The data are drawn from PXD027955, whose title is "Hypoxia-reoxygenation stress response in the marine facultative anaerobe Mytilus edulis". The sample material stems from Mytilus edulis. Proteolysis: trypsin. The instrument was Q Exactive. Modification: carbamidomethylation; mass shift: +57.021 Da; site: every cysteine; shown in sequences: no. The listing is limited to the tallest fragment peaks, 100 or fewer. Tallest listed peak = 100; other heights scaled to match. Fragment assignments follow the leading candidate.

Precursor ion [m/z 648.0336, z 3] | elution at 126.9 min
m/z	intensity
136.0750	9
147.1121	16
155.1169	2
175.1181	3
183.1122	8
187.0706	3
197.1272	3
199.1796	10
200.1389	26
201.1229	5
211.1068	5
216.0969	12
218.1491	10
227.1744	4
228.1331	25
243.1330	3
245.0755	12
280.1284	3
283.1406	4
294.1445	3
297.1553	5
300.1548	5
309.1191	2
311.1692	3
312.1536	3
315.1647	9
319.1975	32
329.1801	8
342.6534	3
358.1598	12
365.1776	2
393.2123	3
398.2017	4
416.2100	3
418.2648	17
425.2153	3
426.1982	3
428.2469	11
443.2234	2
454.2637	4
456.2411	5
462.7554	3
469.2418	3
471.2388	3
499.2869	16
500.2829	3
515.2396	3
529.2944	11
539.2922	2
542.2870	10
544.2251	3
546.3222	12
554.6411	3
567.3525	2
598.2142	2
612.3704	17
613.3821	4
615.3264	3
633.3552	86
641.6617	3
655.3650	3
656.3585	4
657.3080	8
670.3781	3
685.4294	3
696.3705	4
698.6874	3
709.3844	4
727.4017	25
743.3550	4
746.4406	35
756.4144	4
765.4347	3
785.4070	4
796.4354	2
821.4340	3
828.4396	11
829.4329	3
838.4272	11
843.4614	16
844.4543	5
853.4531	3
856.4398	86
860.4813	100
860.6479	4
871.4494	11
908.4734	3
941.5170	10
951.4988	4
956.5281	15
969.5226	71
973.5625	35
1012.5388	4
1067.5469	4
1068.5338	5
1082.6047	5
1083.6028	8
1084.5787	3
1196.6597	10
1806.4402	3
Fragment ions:
147.11: y1
218.15: y2
319.20: y3
418.26: y4
546.32: y5
633.36: y6
746.44: y7
860.48: y8
973.56: y9
843.46: y15 2+
200.14: b2
499.29: b5
612.37: b6
727.40: b7
856.44: b8
969.52: b9
1082.60: b10
1196.66: b11
655.37: b12 2+
201.12: y2-NH3
529.29: y5-NH3
183.11: b2-NH3
709.38: b7-H2O
838.43: b8-H2O
828.44: a8
187.07: internal GE
199.18: internal IL-CO
216.10: internal SQ
227.17: internal IL
228.13: internal IN
243.13: internal EI
245.08: internal DE
297.16: internal KGE-H2O
300.15: internal GEI
311.17: internal LSQ-H2O
315.16: internal KGE
329.18: internal LSQ
358.16: internal LDE
416.21: internal SQVT
428.25: internal KGEI
443.22: internal NLSQ
Top hit: AKGEILDEIINLSQVTAK 99%
Modifications: none; Elemental formula: C85H148N22O29; Calculated monoisotopic mass: 1941.0783 Da; Mass error: +0.4 ppm; Matched intensity: 77%; Cleavages seen: 15 of 17; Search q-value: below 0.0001; From protein: Dynamin-like GTPase OPA1, mitochondrial (MEDL_40727, A0A8S3TBF0); Observed mass: 1941.079 Da; Residues the ladder does not order: A1-K2, E4-I5